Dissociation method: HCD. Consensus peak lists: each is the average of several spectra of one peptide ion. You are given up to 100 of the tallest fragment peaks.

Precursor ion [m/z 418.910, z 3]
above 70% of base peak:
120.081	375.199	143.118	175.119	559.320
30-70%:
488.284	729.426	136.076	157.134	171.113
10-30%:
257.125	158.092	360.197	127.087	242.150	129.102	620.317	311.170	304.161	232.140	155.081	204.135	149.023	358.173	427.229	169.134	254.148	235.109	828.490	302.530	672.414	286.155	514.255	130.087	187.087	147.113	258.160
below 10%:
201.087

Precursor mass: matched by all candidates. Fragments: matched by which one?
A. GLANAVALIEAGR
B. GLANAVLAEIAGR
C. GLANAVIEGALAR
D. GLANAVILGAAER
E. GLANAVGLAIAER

Option E.

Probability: 0.99
Ion assignments: 175.119 = y1; 304.161 = y2; 375.199 = y3; 488.284 = y4; 559.320 = y5; 729.426 = y7; 828.490 = y8; 171.113 = b2; 242.150 = b3; 427.229 = b5; 158.092 = y1-17; 286.155 = y2-18; 358.173 = y3-17; 143.118 = a2; 201.087 = int AE; 257.125 = int ANA